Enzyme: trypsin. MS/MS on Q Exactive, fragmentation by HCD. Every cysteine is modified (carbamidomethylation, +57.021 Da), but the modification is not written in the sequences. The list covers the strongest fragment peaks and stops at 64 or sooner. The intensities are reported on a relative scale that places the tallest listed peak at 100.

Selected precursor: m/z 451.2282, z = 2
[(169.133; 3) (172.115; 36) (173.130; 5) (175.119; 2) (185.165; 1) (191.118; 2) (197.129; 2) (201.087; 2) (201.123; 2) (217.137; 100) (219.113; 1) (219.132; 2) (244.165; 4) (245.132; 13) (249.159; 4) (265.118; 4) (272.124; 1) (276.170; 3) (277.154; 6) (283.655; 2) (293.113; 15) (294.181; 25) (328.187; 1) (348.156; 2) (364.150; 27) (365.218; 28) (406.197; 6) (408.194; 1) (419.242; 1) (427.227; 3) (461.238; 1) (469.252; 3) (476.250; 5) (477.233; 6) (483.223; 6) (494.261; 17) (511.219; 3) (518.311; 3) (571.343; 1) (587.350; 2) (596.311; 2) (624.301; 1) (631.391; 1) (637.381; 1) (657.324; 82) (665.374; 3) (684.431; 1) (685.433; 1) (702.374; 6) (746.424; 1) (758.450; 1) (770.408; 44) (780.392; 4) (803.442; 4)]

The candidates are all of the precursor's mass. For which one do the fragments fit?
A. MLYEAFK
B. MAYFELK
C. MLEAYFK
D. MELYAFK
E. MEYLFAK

A, sequence MLYEAFK.

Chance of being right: 0.99
Ion assignments: 294.181 = y(2), 365.218 = y(3), 494.261 = y(4), 657.324 = y(5), 770.408 = y(6), 245.132 = b(2), 408.194 = b(3), 276.170 = y(2)-H2O, 277.154 = y(2)-NH3, 476.250 = y(4)-H2O, 477.233 = y(4)-NH3, 217.137 = a(2), 191.118 = internal AF-CO, 201.087 = internal EA, 219.113 = internal AF, 265.118 = internal YE-CO, 293.113 = internal YE, 348.156 = internal EAF, 364.150 = internal YEA, 406.197 = internal LYE, 511.219 = internal YEAF